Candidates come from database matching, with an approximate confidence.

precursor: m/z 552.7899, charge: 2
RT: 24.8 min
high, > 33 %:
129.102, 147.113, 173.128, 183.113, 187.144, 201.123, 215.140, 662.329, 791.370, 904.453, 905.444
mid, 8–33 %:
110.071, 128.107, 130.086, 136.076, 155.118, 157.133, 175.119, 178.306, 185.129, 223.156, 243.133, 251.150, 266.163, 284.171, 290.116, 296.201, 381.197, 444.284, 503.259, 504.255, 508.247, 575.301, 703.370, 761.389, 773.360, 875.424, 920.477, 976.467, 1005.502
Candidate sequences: {"VTLESAGYHK": "secure"}
PTMs: none
Backbone bonds with an ion: 8 of 9
Measured neutral mass: 1103.565 Da
Order not shown by the fragments: G7-Y8
Peak annotations:
| m/z | ion |
|---|---|
| 147.113 | y1 |
| 284.171 | y2 |
| 504.255 | y4 |
| 575.301 | y5 |
| 662.329 | y6 |
| 791.370 | y7 |
| 904.453 | y8 |
| 1005.502 | y9 |
| 503.259 | y9^2+ |
| 201.123 | b2 |
| 129.102 | y1-H2O |
| 130.086 | y1-NH3 |
| 266.163 | y2-H2O |
| 773.360 | y7-H2O |
| 183.113 | b2-H2O |
| 296.201 | b3-H2O |
| 173.128 | a2 |
| 187.144 | TL-CO internal |
| 215.140 | TL internal |
| 243.133 | LE internal |
| 110.071 | imm. H |
| 136.076 | imm. Y |

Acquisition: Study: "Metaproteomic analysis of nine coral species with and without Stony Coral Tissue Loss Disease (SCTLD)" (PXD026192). Conditions of this sample: organism: Pseudodiploria strigosa; material: coral nubbin (tissue with skeleton). Proteins were proteolysed with trypsin. Instrument = Orbitrap Fusion Lumos.